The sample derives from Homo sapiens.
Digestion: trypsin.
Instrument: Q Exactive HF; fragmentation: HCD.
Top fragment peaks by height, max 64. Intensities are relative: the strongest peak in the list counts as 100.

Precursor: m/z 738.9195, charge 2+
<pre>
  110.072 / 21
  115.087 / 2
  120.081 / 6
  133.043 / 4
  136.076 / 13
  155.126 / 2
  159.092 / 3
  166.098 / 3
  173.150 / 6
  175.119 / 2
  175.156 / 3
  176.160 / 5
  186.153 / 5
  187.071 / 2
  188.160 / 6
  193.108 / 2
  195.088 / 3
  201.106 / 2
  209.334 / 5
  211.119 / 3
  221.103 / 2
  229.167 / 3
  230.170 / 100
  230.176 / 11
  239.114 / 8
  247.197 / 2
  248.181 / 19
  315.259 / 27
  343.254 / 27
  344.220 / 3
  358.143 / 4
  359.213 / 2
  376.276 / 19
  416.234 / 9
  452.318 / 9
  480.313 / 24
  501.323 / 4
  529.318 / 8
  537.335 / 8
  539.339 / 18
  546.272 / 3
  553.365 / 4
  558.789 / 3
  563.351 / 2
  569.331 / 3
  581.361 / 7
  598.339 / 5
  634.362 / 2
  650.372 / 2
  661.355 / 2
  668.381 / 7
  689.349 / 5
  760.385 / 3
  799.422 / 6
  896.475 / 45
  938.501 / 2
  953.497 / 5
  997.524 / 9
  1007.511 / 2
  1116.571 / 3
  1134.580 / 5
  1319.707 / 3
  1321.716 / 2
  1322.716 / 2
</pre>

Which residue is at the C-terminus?
It is lysine (K).

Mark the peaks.
110.072 = imm H, 136.076 = imm Y, 211.119 = internal HT-CO, 221.103 = internal HT-H2O, 230.170 = intact tag, 239.114 = internal HT, 315.259 = a(1), 343.254 = b(1), 358.143 = internal PME, 376.276 = y(1), 452.318 = a(2), 480.313 = b(2), 539.339 = y(2), 553.365 = a(3), 558.789 = y(7)-H2O^2+, 563.351 = b(3)-H2O, 581.361 = b(3), 650.372 = y(3)-H2O, 668.381 = y(3), 799.422 = y(4), 896.475 = y(5), 938.501 = b(6), 997.524 = y(6), 1116.571 = y(7)-H2O, 1134.580 = y(7)

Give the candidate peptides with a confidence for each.
(tmt)-IHTPMEYK(tmt)
Match probability: 99%

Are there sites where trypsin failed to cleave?
No, none.

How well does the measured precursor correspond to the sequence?
+2.2 ppm, based on a calculated m/z of 738.9179.

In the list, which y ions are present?
y1, y2, y3, y4, y5, y6 and y7.

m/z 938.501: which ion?
That peak, m/z 938.501, is b(6): the first 6 residues (IHTPME), charge 1+.